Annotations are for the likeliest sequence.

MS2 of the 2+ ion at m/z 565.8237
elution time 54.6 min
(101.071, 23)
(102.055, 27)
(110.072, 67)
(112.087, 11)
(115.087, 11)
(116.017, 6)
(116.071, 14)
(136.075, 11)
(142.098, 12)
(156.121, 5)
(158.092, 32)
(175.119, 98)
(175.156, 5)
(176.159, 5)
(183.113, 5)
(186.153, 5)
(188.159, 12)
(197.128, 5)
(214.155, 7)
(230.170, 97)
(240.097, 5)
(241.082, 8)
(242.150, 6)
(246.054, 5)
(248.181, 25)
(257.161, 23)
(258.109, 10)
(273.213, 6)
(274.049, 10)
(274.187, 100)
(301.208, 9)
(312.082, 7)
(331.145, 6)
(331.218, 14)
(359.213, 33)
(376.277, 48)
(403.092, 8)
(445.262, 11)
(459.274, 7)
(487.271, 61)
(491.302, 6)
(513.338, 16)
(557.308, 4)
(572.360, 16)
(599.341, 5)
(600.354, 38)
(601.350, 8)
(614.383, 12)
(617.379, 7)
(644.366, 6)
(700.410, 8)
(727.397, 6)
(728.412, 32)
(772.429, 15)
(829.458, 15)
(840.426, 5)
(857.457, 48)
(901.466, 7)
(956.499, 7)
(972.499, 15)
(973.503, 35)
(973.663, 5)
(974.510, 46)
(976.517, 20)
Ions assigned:
101.07,imm Q
102.06,imm E
112.09,imm R-NH3
158.09,y1-NH3
175.12,y1
214.16,int(QI-CO)
230.17,cleaved tag
240.10,int(QE-H2O)
242.15,int(QI)
257.16,y2-NH3
258.11,int(QE)
274.19,y2
331.22,a1
359.21,b1
459.27,a2
487.27,b2
557.31,prec-NH3²⁺
572.36,a3
600.35,b3
644.37,y5
728.41,b4
772.43,y6
829.46,a5
840.43,b5-NH3
857.46,b5
Candidates:
1. (tmt)-EQIQEVR (almost certain)
Mods: a TMT 6/10/11-plex tag on the N-terminus; Calculated monoisotopic mass: 1129.6294 Da; Error: +3.0 ppm; Bond coverage: 6 of 6; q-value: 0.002; Observed mass: 1129.633 Da; Residues the ladder does not order: none

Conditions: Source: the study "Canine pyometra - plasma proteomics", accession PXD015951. Biological source: Canis lupus familiaris. Conditions of this sample: material: blood plasma. The proteins had been digested by trypsin. Analysis was carried out on Q Exactive Plus.